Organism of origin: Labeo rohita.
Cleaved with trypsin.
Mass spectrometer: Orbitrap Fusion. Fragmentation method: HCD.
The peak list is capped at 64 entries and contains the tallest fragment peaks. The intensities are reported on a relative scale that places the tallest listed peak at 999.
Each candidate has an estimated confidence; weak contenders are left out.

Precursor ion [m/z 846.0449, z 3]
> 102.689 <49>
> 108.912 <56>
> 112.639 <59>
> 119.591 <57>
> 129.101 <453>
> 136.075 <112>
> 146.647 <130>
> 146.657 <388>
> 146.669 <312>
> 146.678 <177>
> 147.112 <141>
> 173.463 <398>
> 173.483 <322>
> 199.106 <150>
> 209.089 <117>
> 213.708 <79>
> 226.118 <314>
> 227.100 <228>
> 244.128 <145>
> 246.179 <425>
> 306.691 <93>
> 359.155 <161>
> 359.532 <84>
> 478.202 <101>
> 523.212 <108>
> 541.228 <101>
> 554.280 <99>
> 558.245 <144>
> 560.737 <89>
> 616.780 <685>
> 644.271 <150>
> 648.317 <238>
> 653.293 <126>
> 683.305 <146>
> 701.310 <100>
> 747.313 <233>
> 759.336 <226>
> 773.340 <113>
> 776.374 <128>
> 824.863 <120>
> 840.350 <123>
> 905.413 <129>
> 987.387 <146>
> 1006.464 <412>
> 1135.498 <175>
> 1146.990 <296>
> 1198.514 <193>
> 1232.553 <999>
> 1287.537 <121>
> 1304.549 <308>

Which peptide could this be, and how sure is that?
{"DKDSSDVKDENAPETEQGTEDVK": "very high, 99%"}

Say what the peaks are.
| m/z | ion |
|---|---|
| 147.112 | y1 |
| 246.179 | y2 |
| 648.317 | y6 |
| 776.374 | y7 |
| 905.413 | y8 |
| 1006.464 | y9 |
| 1135.498 | y10 |
| 1232.553 | y11 |
| 616.780 | y11(2+) |
| 1146.990 | y21(2+) |
| 244.128 | b2 |
| 359.155 | b3 |
| 747.313 | b7 |
| 1304.549 | b12 |
| 701.310 | b13(2+) |
| 129.101 | y1-H2O |
| 759.336 | y7-NH3 |
| 226.118 | b2-H2O |
| 227.100 | b2-NH3 |
| 1287.537 | b12-NH3 |
| 644.271 | b12-NH3(2+) |
| 840.350 | precursor-NH3(3+) |

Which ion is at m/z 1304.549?
m/z 1304.549 represents b12, namely the first 12 residues (DKDSSDVKDENA), charge 1+.

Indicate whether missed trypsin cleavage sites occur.
2, C-terminal to K2 and K8.

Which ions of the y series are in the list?
y1, y2, y6, y7, y8, y9, y10, y11 and y21.